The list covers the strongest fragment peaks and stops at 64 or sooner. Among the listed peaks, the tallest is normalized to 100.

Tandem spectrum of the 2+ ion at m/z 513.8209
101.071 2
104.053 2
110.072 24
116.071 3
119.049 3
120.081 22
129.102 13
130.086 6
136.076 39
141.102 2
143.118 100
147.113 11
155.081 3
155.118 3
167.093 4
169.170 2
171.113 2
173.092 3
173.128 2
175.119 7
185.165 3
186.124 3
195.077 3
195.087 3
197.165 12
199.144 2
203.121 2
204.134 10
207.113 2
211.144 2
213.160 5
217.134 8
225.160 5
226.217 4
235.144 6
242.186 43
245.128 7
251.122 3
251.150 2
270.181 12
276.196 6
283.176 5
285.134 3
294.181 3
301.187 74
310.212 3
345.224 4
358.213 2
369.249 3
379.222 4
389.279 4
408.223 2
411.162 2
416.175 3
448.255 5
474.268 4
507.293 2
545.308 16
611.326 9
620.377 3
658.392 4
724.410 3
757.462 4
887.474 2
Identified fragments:
  143.118 a1
  301.187 y3
  242.186 a2
  120.081 imm(F)
  545.308 y5
  129.102 y1-H2O
  270.181 b2
  147.113 y1
  204.134 y2
  217.134 internal-PF-CO
  245.128 internal-PF
  130.086 y1-NH3
  448.255 y4
  283.176 y3-H2O
  213.160 internal-VL
  757.462 y7
  658.392 y6
  186.124 y2-H2O
  369.249 b3
  310.212 internal-VLP
  155.081 internal-PG
  185.165 internal-VL-CO
  171.113 b1
  199.144 internal-VV
  211.144 internal-LP
  358.213 internal-LPF
Rank 1: [Carbamidomethyl]-LVVLPFPGK
Probability correct: 90%
PTMs: carbamidomethylation on the N-terminus | Chemical formula: C51H83N11O11 | Calculated monoisotopic mass: 1025.6274 Da | Error: -0.1 ppm | Backbone bonds with an ion: 8 of 8 | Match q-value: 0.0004 | Order taken from the database: none

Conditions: organism=Rattus norvegicus. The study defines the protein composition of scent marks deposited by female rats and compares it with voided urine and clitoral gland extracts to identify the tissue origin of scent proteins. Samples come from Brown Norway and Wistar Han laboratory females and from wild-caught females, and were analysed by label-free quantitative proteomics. Proteins were cut into peptides with trypsin.